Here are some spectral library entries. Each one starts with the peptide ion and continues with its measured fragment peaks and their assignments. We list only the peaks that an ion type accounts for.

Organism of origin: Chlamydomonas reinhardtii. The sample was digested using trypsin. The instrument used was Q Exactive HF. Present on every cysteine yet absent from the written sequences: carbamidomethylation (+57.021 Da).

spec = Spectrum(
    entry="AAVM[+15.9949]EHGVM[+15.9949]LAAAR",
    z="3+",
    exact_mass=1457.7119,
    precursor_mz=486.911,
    peakList=[(110.072, 36, "immonium H"), (115.087, 80, "a(2)"), (143.082, 69, "b(2)"), (175.119, 79, "y(1)"), (229.130, 30, "y(2)-17"), (300.166, 29, "y(3)-17"), (317.193, 135, "y(3)"), (388.231, 266, "y(4)"), (414.145, 29, "internal-M[+15.9949]EH"), (439.255, 302, "y(9)-64^2"), (471.253, 315, "y(9)^2"), (501.315, 321, "y(5)"), (503.777, 59, "y(10)-64^2"), (526.773, 73, "y(10)-18^2"), (535.779, 70, "y(10)^2"), (577.293, 524, "y(11)-64^2"), (584.352, 401, "y(6)-64"), (609.292, 215, "y(11)^2"), (626.828, 305, "y(12)-64^2"), (648.351, 194, "y(6)"), (658.826, 51, "y(12)^2"), (683.422, 158, "y(7)-64"), (740.443, 999, "y(8)-64"), (747.415, 71, "y(7)"), (804.440, 463, "y(8)"), (877.500, 345, "y(9)-64"), (941.500, 129, "y(9)"), (1006.541, 258, "y(10)-64")]
)
Match confidence: 99%

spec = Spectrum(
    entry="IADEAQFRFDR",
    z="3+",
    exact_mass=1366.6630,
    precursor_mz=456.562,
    peakList=[(101.072, 14, "immonium Q"), (102.056, 23, "immonium E"), (112.087, 18, "immonium R-17"), (120.081, 256, "immonium F"), (157.134, 43, "a(2)"), (175.119, 178, "y(1)"), (185.130, 28, "b(2)"), (187.072, 25, "internal-AD"), (217.082, 16, "internal-DE-28"), (245.077, 36, "internal-DE"), (290.146, 14, "y(2)"), (316.113, 25, "internal-ADE"), (470.244, 200, "y(7)^2"), (534.766, 615, "y(8)^2"), (576.292, 74, "y(4)-17"), (592.279, 600, "y(9)^2"), (619.291, 106, "y(10)-17^2"), (627.797, 999, "y(10)^2"), (723.357, 307, "y(5)-17"), (851.423, 268, "y(6)-17"), (922.459, 237, "y(7)-17")]
)
Match confidence: 99%